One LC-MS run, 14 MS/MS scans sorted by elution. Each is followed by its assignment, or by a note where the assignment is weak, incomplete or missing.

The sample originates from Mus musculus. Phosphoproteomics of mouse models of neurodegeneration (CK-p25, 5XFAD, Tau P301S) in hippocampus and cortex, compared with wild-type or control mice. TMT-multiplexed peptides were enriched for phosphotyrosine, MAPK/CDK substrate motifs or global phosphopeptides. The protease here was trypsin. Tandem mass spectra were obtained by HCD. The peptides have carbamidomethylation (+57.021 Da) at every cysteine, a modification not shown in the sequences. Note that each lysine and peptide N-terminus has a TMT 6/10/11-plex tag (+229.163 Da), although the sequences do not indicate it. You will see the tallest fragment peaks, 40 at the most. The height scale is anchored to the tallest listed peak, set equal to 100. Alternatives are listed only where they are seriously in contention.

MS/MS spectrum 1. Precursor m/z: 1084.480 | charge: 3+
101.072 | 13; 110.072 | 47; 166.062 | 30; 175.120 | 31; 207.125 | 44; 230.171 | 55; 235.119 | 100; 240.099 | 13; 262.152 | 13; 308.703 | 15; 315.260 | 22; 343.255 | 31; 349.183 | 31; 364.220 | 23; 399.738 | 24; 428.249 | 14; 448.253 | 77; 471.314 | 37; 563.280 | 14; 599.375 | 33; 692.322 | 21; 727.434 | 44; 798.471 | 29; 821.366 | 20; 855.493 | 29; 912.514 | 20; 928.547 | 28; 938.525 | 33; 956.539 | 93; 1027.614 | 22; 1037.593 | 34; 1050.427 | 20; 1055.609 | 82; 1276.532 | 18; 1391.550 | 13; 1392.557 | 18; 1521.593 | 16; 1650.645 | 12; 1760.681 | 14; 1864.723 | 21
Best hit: IQQQAGTVPHSQEEDS[+79.9663]QEEEEDVSSR
Chance of being right: 98%
Next best: none
Matched intensity: 84% | Bond coverage: 15 of 25 | Protein: Transmembrane protein 51 (Tmem51, Q99LG1) | Protein positions: 99-124 | Species: Mus musculus | Order not shown by the fragments: P9-E19
What each peak is:
mz,ion
101.072,Q immonium
110.072,H immonium
175.120,y1
207.125,int(PH-CO)
230.171,whole tag
235.119,int(PH)
262.152,y2
315.260,a1
343.255,b1
349.183,y3
448.253,y4
471.314,b2
563.280,y5
599.375,b3
692.322,y6
727.434,b4
798.471,b5
821.366,y7
855.493,b6
928.547,a7
938.525,b7-H2O
956.539,b7
1027.614,a8
1037.593,b8-H2O
1055.609,b8
1276.532,y11-H3PO4
1391.550,y12-H3PO4
1392.557,y12-H3PO4 iso1
1864.723,y16-H3PO4

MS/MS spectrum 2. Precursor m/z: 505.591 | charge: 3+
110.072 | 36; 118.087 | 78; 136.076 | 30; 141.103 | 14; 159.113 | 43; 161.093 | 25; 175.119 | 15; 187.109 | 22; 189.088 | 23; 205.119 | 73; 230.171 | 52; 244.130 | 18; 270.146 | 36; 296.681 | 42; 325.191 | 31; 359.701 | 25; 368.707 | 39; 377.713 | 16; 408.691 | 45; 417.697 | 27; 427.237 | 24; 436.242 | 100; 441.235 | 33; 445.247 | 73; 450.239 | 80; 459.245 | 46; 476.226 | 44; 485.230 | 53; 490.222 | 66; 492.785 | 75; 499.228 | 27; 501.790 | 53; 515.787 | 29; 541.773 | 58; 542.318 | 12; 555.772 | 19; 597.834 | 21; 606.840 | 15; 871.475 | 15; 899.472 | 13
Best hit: RHS[+79.9663]GSYLVTSV
Chance of being right: 98%
Next best: none
Matched intensity: 48% | Bond coverage: 5 of 10 | Protein: Adenomatous polyposis coli protein (Apc, Q61315) | Protein positions: 2835-2845 | Species: Mus musculus | Order not shown by the fragments: R1-S5, V8-T9
What each peak is:
mz,ion
110.072,H immonium
118.087,y1
136.076,Y immonium
161.093,int(TS-CO)
187.109,y2-H2O
189.088,int(TS)
205.119,y2
230.171,whole tag
296.681,b3-H3PO4++
325.191,b4-H3PO4++
368.707,b5-H3PO4++
408.691,b5-H2O++
417.697,b5++
450.239,b6-H3PO4++
490.222,b6-H2O++
499.228,b6++
555.772,b7++
606.840,b9-H3PO4++
899.472,b6-H3PO4

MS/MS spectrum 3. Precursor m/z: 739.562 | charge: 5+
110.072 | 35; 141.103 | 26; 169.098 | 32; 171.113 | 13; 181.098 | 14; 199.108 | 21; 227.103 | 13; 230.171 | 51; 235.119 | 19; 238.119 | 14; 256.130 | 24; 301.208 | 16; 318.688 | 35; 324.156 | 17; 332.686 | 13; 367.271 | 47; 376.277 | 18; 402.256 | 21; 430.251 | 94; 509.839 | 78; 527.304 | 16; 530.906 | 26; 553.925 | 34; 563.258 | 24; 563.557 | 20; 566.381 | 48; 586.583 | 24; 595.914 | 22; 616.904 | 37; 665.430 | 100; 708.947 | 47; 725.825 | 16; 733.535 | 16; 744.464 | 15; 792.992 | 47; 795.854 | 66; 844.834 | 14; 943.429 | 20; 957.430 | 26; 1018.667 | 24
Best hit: AEPHS[+79.9663]EDDSRDAS[+79.9663]PPEPASPTIGLDKK
Chance of being right: 70%
Next best: AEPHSEDDS[+79.9663]RDAS[+79.9663]PPEPASPTIGLDKK [25%]
Protein: Sterile alpha motif domain-containing protein 14 (Samd14, Q8K070) | Protein positions: 161-187 | Species: Mus musculus
What each peak is (top candidate):
mz,ion
110.072,H immonium
141.103,int(PA-CO)
169.098,int(PA)
171.113,int(IG)
181.098,int(PT-H2O)
199.108,int(PT)
227.103,int(EP)
230.171,whole tag
235.119,int(PH)
238.119,int(PAS-H2O)
256.130,int(PAS)
301.208,b1
324.156,int(PPE)
332.686,b4++
367.271,y2++
376.277,y1
402.256,a2
430.251,b2
509.839,y5++
527.304,b3
566.381,y6++
616.904,y7++
665.430,y8++
708.947,y9++
725.825,b11-H3PO4++
733.535,y2
744.464,y10++
792.992,y11++
1018.667,y5

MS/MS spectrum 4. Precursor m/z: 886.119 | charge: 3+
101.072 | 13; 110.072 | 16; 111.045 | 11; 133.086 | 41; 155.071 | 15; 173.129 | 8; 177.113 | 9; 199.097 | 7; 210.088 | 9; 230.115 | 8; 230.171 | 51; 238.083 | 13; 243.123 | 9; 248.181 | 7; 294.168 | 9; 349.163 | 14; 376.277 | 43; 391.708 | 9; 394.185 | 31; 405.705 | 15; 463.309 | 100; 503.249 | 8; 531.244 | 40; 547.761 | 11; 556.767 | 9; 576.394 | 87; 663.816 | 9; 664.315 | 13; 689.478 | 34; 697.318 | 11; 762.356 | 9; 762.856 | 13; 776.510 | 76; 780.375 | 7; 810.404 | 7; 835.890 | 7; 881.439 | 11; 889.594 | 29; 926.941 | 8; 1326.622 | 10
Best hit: TS[+79.9663]AQAISTWVES[+79.9663]KTDGK
Chance of being right: 10%
Next best: CEICGKAFDY[+79.9663]PSLLSK via the M+1 peak [10%]; TS[+79.9663]AQAIS[+79.9663]TWVESKTDGK [10%]; T[+79.9663]SAQAIS[+79.9663]TWVESKTDGK [10%]; none of these [60%]
What each peak is (top candidate):
mz,ion
101.072,Q immonium
230.171,whole tag
376.277,y1
697.318,b4
881.439,b6

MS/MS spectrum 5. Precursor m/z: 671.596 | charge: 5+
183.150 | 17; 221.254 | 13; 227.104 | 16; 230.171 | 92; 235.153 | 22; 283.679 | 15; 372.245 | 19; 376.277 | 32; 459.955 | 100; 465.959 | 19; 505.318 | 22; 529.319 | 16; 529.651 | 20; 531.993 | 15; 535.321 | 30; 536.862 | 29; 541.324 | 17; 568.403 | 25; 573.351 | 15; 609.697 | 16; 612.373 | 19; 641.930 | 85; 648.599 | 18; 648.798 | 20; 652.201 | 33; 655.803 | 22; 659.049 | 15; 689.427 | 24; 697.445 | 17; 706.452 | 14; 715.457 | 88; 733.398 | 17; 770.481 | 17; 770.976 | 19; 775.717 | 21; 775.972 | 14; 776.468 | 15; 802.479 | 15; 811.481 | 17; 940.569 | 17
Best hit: KNYKSS[+79.9663]PEIQEPIKPLEK
Chance of being right: 80%
Next best: KNYKS[+79.9663]SPEIQEPIKPLEK [15%]
Protein: RAB11-binding protein RELCH (Relch, Q148V7) | Protein positions: 239-256 | Species: Mus musculus
What each peak is (top candidate):
mz,ion
230.171,whole tag
376.277,y1
505.318,y2
536.862,y5++
568.403,int(PIK)
641.930,y7++
689.427,b6-H3PO4++
697.445,y4-H2O
706.452,y8++
715.457,y4
770.481,y9++
770.976,y9++ iso1
802.479,b8-H3PO4++

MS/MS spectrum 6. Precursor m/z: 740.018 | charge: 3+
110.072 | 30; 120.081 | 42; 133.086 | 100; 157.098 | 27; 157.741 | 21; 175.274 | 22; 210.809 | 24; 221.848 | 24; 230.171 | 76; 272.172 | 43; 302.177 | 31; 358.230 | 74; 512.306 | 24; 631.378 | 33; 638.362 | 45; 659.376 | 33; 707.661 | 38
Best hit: QPGFPQPSPSDDPSLS[+79.9663]PR
Chance of being right: 80%
Next best: QPGFPQPSPSDDPS[+79.9663]LSPR [10%]
Protein: Protein phosphatase 1 regulatory subunit 14A (Ppp1r14a, Q91VC7) | Protein positions: 121-138 | Species: Mus musculus
What each peak is (top candidate):
mz,ion
120.081,F immonium
230.171,whole tag
272.172,y2
358.230,b1
512.306,b3
631.378,a4
638.362,y6-H3PO4
659.376,b4

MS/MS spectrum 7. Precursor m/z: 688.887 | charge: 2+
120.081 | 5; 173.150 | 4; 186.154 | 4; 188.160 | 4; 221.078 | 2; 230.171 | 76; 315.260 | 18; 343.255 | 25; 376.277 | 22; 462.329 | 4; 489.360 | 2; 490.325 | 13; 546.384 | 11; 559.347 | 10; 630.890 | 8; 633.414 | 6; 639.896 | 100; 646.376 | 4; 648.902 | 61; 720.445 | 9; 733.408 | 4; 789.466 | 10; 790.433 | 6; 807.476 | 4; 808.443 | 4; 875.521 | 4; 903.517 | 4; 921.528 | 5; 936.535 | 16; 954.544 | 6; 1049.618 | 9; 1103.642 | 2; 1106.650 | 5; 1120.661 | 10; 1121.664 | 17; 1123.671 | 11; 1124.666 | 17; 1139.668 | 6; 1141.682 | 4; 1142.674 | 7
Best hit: LFS[+79.9663]SSGLK
Chance of being right: 98%
Next best: none
Matched intensity: 64% | Bond coverage: 7 of 7 | Protein: A-kinase anchor protein 12 (Akap12, Q9WTQ5) | Protein positions: 503-510 | Species: Mus musculus | Order not shown by the fragments: none
What each peak is:
mz,ion
120.081,F immonium
230.171,whole tag
315.260,a1
343.255,b1
376.277,y1
462.329,a2
489.360,y2
490.325,b2
546.384,y3
559.347,b3-H3PO4
633.414,y4
639.896,precursor-H3PO4++
646.376,b4-H3PO4
720.445,y5
733.408,b5-H3PO4
789.466,y6-H3PO4
790.433,b6-H3PO4
903.517,b7-H3PO4
936.535,y7-H3PO4

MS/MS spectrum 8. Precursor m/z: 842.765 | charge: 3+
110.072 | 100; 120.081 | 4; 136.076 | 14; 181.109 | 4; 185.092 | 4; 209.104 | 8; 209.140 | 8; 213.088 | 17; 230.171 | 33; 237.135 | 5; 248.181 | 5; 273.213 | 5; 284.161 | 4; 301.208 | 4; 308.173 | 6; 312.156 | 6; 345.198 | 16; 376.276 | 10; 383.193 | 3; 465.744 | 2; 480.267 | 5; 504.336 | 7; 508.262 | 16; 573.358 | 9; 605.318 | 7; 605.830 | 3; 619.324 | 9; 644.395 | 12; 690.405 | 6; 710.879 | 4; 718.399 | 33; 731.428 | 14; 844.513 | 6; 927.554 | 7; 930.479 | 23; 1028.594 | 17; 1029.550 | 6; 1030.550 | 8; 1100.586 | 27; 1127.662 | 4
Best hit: DYPLPDVAHVTM[+15.9949]LSAS[+79.9663]QK
Chance of being right: 98%
Next best: none
Matched intensity: 88% | Bond coverage: 10 of 17 | Protein: Cytochrome c oxidase subunit 4 isoform 1, mitochondrial (Cox4i1, P19783) | Protein positions: 43-60 | Species: Mus musculus | Order not shown by the fragments: P5-D6, V10-S16
What each peak is:
mz,ion
110.072,H immonium
136.076,Y immonium
181.109,int(AH-CO)
185.092,int(PD-CO)
209.104,int(AH)
209.140,int(HV-CO)
213.088,int(PD)
230.171,whole tag
237.135,int(HV)
308.173,int(VAH)
312.156,int(PDV)
345.198,b1
376.276,y1
383.193,int(PDVA)
480.267,a2
504.336,y2
508.262,b2
573.358,y3-H3PO4
605.318,b3
619.324,b9++
644.395,y4-H3PO4
690.405,a4
718.399,b4
731.428,y5-H3PO4
844.513,y6-H3PO4
930.479,b6
1029.550,b7
1030.550,b7 iso1
1100.586,b8

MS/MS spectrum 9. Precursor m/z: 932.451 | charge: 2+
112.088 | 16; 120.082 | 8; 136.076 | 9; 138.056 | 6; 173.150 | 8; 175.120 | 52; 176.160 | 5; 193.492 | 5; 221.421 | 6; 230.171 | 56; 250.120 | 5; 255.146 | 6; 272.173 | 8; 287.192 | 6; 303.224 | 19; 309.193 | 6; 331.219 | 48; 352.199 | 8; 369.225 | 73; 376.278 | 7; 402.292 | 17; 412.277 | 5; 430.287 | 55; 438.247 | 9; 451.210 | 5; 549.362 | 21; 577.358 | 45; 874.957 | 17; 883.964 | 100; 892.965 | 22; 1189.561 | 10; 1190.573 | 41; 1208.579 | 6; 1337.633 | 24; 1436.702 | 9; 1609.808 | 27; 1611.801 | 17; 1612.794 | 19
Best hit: TVFPFSYQES[+79.9663]PPR
Chance of being right: 95%
Next best: none
Matched intensity: 58% | Bond coverage: 6 of 12 | Protein: 5'-AMP-activated protein kinase subunit gamma-2 (Prkag2, Q91WG5) | Protein positions: 104-116 | Species: Mus musculus | Order not shown by the fragments: P4-S10
What each peak is:
mz,ion
112.088,R-NH3 immonium
120.082,F immonium
136.076,Y immonium
175.120,y1
230.171,whole tag
255.146,y2-NH3
272.173,y2
303.224,a1
331.219,b1
352.199,y3-NH3
369.225,y3
402.292,a2
412.277,b2-H2O
430.287,b2
438.247,y4-H3PO4
549.362,a3
577.358,b3
1189.561,y10-H3PO4

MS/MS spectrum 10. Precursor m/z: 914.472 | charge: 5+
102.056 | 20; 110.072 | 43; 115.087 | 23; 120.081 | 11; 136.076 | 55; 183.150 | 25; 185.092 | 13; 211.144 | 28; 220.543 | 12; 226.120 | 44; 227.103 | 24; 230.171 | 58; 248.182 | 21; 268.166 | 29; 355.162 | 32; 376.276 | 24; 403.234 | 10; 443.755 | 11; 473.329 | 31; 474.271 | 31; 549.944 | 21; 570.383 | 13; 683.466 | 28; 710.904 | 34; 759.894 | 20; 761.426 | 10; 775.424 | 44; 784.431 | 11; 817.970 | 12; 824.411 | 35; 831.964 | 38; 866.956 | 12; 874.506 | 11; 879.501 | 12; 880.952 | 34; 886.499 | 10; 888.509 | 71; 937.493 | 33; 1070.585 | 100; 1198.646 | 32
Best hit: GVHKEGS[+79.9663]LGDELLPLGYAEPEPQEGASAGAPSPTLELASR
Chance of being right: 60%
Next best: none of these [40%]
What each peak is:
mz,ion
102.056,E immonium
110.072,H immonium
136.076,Y immonium
183.150,int(LP-CO)
185.092,int(PS)
211.144,int(LP)
226.120,int(PQ)
227.103,int(EP)
230.171,whole tag
268.166,int(PLG)
355.162,int(EPQ)
443.755,y8++
549.944,b11+++
710.904,b10-H3PO4++
759.894,b10++
775.424,b11-H3PO4++
824.411,b11++
831.964,b12-H3PO4++
880.952,b12++
886.499,y8
888.509,b13-H3PO4++
937.493,b13++
1070.585,y10
1198.646,y12

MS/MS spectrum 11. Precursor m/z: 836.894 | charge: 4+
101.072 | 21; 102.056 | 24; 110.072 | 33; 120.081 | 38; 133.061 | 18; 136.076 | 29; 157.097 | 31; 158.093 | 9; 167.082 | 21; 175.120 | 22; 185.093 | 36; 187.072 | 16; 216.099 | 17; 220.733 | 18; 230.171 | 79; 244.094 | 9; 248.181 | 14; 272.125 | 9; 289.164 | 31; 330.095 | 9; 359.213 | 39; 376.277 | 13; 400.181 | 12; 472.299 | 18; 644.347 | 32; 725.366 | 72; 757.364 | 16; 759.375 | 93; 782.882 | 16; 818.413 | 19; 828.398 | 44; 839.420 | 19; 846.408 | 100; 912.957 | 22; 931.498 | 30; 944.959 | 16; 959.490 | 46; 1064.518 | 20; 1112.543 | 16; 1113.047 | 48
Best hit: ELGDDSLPSSQFLDGM[+15.9949]NYLRYS[+79.9663]LEGGR
Chance of being right: 80%
Next best: none of these [20%]
What each peak is:
mz,ion
101.072,Q immonium
102.056,E immonium
120.081,F immonium
136.076,Y immonium
157.097,int(PS-CO)
158.093,y1-NH3
167.082,int(PS-H2O)
175.120,y1
185.093,int(PS)
187.072,int(EG)
216.099,int(SQ)
230.171,whole tag
244.094,int(EGG)
272.125,int(PSS)
289.164,y3
359.213,b1
400.181,int(PSSQ)
472.299,b2
644.347,b4
757.364,y13-H3PO4++
759.375,b5
818.413,a6
828.398,b6-H2O
846.408,b6
931.498,a7
944.959,y16-H3PO4++
959.490,b7

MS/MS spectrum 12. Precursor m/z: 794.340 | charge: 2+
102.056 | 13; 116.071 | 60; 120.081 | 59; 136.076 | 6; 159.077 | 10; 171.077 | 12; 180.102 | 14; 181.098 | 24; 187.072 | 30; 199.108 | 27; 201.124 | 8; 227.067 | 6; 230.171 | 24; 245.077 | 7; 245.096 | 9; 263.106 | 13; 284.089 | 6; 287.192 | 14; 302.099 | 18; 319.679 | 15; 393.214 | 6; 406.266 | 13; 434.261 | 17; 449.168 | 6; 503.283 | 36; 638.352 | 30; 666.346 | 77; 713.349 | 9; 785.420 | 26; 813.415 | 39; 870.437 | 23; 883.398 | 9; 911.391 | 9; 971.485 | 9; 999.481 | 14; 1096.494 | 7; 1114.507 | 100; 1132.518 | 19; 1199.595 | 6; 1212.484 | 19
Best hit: GFS[+79.9663]YFGEDLM[+15.9949]P
Chance of being right: 99%
Next best: none
Matched intensity: 78% | Bond coverage: 6 of 10 | Protein: Protein kinase C epsilon type (Prkce, P16054) | Protein positions: 727-737 | Species: Mus musculus | Order not shown by the fragments: S3-F5, G6-D8
What each peak is:
mz,ion
102.056,E immonium
116.071,y1
120.081,F immonium
136.076,Y immonium
159.077,int(GE-CO)
187.072,int(GE)
199.108,y2-CH4SO
227.067,int(ED-H2O)
230.171,whole tag
245.077,int(ED)
245.096,y2-H2O
263.106,y2
284.089,int(GED-H2O)
287.192,b1
302.099,int(GED)
406.266,a2
434.261,b2
449.168,int(FGED)
503.283,b3-H3PO4
666.346,b4-H3PO4
813.415,b5-H3PO4
870.437,b6-H3PO4
883.398,a5
911.391,b5
999.481,b7-H3PO4
1114.507,b8-H3PO4
1212.484,b8

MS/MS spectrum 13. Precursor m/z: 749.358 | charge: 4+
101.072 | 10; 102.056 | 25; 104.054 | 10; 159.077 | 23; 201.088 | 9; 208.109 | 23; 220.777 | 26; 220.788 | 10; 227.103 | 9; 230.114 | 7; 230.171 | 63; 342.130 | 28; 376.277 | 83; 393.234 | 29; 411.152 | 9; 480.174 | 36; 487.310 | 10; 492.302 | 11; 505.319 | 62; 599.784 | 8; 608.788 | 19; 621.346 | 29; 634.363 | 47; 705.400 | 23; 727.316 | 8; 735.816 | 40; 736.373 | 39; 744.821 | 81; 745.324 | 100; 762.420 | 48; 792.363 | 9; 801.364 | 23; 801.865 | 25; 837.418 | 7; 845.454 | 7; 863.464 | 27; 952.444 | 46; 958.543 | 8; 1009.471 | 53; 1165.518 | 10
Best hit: YVEDTDGSS[+79.9663]PEDLMAVLTGAEEK
Chance of being right: 85%
Next best: YVEDTDGS[+79.9663]SPEDLMAVLTGAEEK [10%]
Matched intensity: 63% | Bond coverage: 13 of 22 | Protein: Reticulon-3 (Rtn3, Q9ES97) | Protein positions: 589-611 | Species: Mus musculus | Order not shown by the fragments: S8-L17
What each peak is (top candidate):
mz,ion
102.056,E immonium
104.054,M immonium
159.077,int(TG)
201.088,int(AE)
227.103,int(PE)
230.114,int(TGA)
230.171,whole tag
342.130,int(PED)
376.277,y1
393.234,b1
487.310,y2-H2O
492.302,b2
505.319,y2
621.346,b3
634.363,y3
705.400,y4
736.373,b4
762.420,y5
837.418,b5
845.454,y6-H2O
863.464,y6
952.444,b6
958.543,y7-H2O
1009.471,b7
1165.518,b9-H3PO4

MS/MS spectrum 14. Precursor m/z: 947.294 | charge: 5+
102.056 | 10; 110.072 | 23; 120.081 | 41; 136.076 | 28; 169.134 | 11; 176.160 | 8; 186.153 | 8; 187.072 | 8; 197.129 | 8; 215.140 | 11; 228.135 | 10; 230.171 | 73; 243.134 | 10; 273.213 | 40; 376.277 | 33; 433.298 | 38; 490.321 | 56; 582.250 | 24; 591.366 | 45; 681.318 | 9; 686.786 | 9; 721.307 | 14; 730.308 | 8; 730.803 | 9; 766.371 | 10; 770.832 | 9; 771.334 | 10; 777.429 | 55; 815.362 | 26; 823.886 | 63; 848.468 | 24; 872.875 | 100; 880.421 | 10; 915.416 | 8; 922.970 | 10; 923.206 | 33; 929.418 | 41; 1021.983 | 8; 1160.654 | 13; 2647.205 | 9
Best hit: EHS[+79.9663]NEHVTESVADLLALEEPVDYKQSVLNVAGETGGK
Chance of being right: 65%
Next best: EHSNEHVT[+79.9663]ESVADLLALEEPVDYKQSVLNVAGETGGK [15%]; EHSNEHVTES[+79.9663]VADLLALEEPVDYKQSVLNVAGETGGK [5%]
Protein: Sodium-dependent neutral amino acid transporter SLC6A17 (Slc6a17, Q8BJI1) | Protein positions: 11-47 | Species: Mus musculus
What each peak is (top candidate):
mz,ion
102.056,E immonium
110.072,H immonium
136.076,Y immonium
169.134,int(PV-CO)
187.072,int(AD)
197.129,int(PV)
215.140,int(LE-CO)
228.135,int(LN)
230.171,whole tag
243.134,int(LE)
376.277,y1
433.298,y2
490.321,y3
582.250,b13+++
591.366,y4
681.318,b16+++
686.786,b9++
721.307,b10-H2O++
730.308,b10++
730.803,b10++ iso1
766.371,b12-H3PO4++
770.832,b11-H2O++
771.334,b11-NH3++
777.429,y6
815.362,b12++
823.886,b13-H3PO4++
848.468,y7
872.875,b13++
880.421,b14-H3PO4++
929.418,b14++
1160.654,y18++